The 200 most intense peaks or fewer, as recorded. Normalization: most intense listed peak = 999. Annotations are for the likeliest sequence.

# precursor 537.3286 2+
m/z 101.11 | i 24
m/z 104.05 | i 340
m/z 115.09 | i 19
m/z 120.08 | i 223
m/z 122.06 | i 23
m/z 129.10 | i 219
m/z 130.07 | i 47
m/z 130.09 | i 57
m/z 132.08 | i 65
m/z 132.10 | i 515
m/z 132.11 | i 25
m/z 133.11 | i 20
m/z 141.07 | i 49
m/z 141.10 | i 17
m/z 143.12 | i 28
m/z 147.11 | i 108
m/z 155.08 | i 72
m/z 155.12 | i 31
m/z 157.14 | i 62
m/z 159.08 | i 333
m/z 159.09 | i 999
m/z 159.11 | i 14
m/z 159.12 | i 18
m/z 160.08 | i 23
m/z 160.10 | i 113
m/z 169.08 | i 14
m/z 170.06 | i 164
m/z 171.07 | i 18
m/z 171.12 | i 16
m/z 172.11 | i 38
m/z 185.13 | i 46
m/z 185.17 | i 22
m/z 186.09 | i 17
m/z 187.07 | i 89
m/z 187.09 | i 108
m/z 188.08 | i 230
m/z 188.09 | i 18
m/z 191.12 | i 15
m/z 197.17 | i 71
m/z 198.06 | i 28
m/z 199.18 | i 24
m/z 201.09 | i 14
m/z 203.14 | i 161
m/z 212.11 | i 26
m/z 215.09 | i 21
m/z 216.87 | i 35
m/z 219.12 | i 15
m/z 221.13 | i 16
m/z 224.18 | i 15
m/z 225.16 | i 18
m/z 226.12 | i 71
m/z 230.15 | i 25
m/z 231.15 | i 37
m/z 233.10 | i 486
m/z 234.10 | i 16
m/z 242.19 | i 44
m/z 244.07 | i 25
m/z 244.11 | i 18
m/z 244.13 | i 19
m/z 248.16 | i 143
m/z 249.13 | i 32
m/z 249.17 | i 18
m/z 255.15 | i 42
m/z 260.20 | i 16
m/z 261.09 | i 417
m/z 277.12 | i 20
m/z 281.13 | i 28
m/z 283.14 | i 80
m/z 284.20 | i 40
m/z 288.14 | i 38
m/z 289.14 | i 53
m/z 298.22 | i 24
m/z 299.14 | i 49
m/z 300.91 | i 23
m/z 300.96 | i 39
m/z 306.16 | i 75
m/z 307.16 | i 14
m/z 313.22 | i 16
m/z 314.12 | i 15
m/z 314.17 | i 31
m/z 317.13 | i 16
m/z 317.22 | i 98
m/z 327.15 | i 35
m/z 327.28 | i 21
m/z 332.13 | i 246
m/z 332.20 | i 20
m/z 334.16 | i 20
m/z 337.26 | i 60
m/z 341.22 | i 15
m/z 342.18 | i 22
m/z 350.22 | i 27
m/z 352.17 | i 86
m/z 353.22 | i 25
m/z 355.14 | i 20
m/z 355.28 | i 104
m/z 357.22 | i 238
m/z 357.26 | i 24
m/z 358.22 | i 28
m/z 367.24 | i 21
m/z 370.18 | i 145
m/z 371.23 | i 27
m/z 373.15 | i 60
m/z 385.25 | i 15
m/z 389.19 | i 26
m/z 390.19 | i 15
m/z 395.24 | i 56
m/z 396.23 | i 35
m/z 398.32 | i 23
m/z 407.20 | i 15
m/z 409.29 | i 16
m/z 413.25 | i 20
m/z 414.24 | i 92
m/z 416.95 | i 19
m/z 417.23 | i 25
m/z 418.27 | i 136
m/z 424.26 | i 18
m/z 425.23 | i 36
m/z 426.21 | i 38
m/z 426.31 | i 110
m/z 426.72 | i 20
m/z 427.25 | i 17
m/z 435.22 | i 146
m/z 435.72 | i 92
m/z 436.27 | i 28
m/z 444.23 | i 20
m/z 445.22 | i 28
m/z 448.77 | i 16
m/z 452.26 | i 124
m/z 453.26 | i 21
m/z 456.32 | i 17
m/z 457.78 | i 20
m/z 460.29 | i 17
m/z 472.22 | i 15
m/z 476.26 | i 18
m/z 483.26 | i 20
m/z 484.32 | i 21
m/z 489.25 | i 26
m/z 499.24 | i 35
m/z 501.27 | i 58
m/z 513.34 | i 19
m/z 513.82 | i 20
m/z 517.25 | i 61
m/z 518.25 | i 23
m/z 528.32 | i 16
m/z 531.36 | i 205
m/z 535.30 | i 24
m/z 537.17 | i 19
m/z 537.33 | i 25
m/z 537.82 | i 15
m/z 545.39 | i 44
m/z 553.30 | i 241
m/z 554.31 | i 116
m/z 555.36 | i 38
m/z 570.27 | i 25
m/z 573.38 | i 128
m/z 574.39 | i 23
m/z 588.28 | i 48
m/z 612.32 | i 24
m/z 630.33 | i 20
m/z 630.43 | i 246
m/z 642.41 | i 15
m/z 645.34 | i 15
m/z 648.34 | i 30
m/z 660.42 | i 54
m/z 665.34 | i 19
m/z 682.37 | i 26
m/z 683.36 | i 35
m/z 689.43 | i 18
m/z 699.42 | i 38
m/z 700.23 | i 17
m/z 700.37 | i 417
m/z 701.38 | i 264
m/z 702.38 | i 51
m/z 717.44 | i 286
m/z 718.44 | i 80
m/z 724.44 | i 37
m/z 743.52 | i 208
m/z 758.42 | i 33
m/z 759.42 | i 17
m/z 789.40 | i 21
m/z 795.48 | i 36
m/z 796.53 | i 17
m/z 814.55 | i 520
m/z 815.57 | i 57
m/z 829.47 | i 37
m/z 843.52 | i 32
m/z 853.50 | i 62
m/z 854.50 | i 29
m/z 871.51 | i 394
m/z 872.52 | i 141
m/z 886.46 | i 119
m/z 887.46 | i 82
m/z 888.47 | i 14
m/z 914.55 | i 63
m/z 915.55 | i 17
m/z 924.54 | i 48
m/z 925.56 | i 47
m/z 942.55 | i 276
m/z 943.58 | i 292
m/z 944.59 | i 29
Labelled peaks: 132.10 (y1), 203.14 (y2), 357.22 (y4), 414.24 (y5), 501.27 (y6), 648.34 (y7), 242.19 (b2), 355.28 (b3), 426.31 (b4), 573.38 (b5), 660.42 (b6), 717.44 (b7), 871.51 (b9), 436.27 (b9^2+), 942.55 (b10), 185.13 (y2-18), 483.26 (y6-18), 630.33 (y7-18), 224.18 (b2-18), 225.16 (b2-17), 337.26 (b3-18), 409.29 (b4-17), 642.41 (b6-18), 699.42 (b7-18), 350.22 (b7-18^2+), 853.50 (b9-18), 427.25 (b9-18^2+), 924.54 (b10-18), 101.11 (a1), 327.28 (a3), 398.32 (a4), 545.39 (a5), 843.52 (a9), 914.55 (a10), 528.32 (precursor-18^2+), 537.33 (precursor^2+), 212.11 (internal-GPG), 226.12 (internal-PGA), 283.14 (internal-GPGA), 298.22 (internal-LLA), 299.14 (internal-SGPG), 332.20 (internal-LAF), 389.19 (internal-FSGP), 120.08 (imm F), 133.11 (y1 isotope), 358.22 (y4 isotope), 574.39 (b5 isotope), 718.44 (b7 isotope), 854.50 (b9-18 isotope), 872.52 (b9 isotope), 915.55 (a10 isotope)
Putative peptide: KLLAFSGPGAL
Match probability: 99%
Modified residues: none
Chemical formula: C51H84N12O13
Precursor error: +13.6 ppm
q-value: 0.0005

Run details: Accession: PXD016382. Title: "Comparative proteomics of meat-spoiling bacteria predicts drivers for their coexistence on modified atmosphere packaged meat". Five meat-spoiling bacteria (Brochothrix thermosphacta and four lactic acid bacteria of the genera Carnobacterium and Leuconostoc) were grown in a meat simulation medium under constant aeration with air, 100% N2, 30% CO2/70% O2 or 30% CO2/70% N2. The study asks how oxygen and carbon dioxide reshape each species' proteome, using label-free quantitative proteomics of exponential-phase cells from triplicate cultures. The sample: material: bacterial cells; medium: meat simulation medium; time: exponential growth phase. Protein digestion was performed with trypsin. Spectra were recorded on Q Exactive HF-X using HCD fragmentation.